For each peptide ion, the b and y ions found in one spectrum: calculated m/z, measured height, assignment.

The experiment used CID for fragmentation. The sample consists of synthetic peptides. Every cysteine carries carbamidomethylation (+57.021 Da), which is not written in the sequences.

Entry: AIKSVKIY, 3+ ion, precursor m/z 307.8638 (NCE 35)
369.2314, 100.0 y6^2
425.7735, 99.0 y7^2
157.1153, 32.0 b3^2
423.2602, 22.0 y3
182.0812, 21.0 y1
370.7551, 20.0 b7^2
185.1284, 11.0 b2
295.1652, 3.0 y2
200.6314, 2.0 b4^2
250.1656, 2.0 b5^2
400.2554, 2.0 b4
522.3286, 2.0 y4
609.3607, 2.0 y5
261.6679, 1.0 y4^2

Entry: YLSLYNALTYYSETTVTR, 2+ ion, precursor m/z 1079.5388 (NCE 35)
956.4683, 100.0 y8
1220.5793, 74.0 y10
1119.5317, 60.0 y9
793.4050, 57.0 y7
1333.6635, 33.0 y11
706.3730, 32.0 y6
1682.7948, 25.0 b14
577.3304, 20.0 y5
938.4982, 18.0 b8
1518.7434, 17.0 y13
1039.5459, 15.0 b9
1202.6093, 14.0 b10
1404.7006, 14.0 y12
825.4141, 12.0 b7
476.2827, 9.0 y4
1365.6725, 7.0 b11
1681.8068, 7.0 y14
941.4651, 6.0 y16^2
1452.7046, 6.0 b12
1882.9109, 5.0 b16
640.3341, 4.0 b5
754.3770, 4.0 b6
477.2708, 3.0 b4
364.1867, 2.0 b3
375.2350, 2.0 y3
759.8754, 2.0 y13^2
841.4070, 2.0 y14^2
1581.7472, 2.0 b13
560.2695, 1.0 y9^2

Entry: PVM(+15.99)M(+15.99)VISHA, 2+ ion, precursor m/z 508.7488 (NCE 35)
464.2250, 100.0 b8^2
820.3692, 21.0 y7
491.1992, 18.0 b4
427.2299, 13.0 y4
314.1459, 12.0 y3
703.3517, 12.0 b6
197.1284, 8.0 b2
673.3338, 8.0 y6
460.2224, 7.0 y8^2
590.2676, 7.0 b5
790.3838, 7.0 b7
227.1139, 5.0 y2
344.1638, 5.0 b3
410.6882, 5.0 y7^2
526.2984, 3.0 y5
919.4376, 2.0 y8

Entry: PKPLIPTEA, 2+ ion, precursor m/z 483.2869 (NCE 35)
417.1980, 100.0 y4
549.3759, 68.0 b5
438.7631, 44.0 b8^2
740.4189, 24.0 y7
226.1550, 12.0 b2
530.2820, 8.0 y5
747.4763, 6.0 b7
436.2918, 5.0 b4
219.0975, 3.0 y2
320.1452, 3.0 y3
646.4286, 3.0 b6
876.5189, 2.0 b8
374.2418, 1.0 b7^2

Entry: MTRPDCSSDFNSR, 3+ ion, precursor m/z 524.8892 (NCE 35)
721.3099, 100.0 y12^2
638.2892, 78.0 y5
468.1891, 61.0 b8^2
670.7860, 59.3 y11^2
424.6731, 50.8 b7^2
725.3213, 49.1 y6
376.1939, 42.4 y3
381.1571, 37.3 b6^2
599.2368, 33.9 b10^2
389.1966, 32.2 b3
486.2493, 22.0 b4
592.7355, 18.6 y10^2
656.2582, 18.6 b11^2
761.3069, 18.6 b6
812.3533, 18.6 y7
175.1190, 16.9 y1
363.1643, 16.9 y6^2
262.1510, 15.3 y2
601.2762, 15.3 b5
848.3389, 15.3 b7
406.6803, 10.2 y7^2
233.0954, 8.5 b2
319.6483, 8.5 y5^2
699.7743, 8.5 b12^2
301.1418, 5.1 b5^2
935.3710, 5.1 b8
1050.3979, 5.1 b9
243.6283, 3.4 b4^2
544.2091, 3.4 y9^2